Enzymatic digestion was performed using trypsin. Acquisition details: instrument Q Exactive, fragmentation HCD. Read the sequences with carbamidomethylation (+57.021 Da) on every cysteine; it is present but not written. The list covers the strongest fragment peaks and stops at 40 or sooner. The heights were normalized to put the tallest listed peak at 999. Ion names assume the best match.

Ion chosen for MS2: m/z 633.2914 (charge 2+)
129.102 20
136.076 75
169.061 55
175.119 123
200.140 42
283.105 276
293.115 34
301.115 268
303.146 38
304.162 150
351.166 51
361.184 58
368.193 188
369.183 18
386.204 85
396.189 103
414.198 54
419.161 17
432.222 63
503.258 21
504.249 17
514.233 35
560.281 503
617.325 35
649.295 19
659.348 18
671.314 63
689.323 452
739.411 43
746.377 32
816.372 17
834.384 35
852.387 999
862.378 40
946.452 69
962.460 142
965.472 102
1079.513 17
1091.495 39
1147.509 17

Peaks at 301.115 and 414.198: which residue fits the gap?
A gap of 113.083 fits leucine or isoleucine (L/I), residue mass 113.084.

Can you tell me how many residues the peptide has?
12 residues long.

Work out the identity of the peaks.
| m/z | ion |
|---|---|
| 175.119 | y1 |
| 304.162 | y2 |
| 361.184 | y3 |
| 432.222 | y4 |
| 503.258 | y5 |
| 560.281 | y6 |
| 689.323 | y7 |
| 852.387 | y8 |
| 965.472 | y9 |
| 1079.513 | y10 |
| 301.115 | b3 |
| 414.198 | b4 |
| 671.314 | y7-H2O |
| 834.384 | y8-H2O |
| 169.061 | b2-H2O |
| 283.105 | b3-H2O |
| 396.189 | b4-H2O |
| 386.204 | a4 |
| 293.115 | int. YE |
| 136.076 | Y immonium |

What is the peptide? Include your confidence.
{"EGNIYEGAAGER": "99%"}

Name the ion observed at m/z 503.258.
The m/z 503.258 peak is y5, meaning the last 5 residues (AAGER), charge 1+.

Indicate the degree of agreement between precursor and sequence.
Calculated m/z 633.2915 implies an error of -0.1 ppm.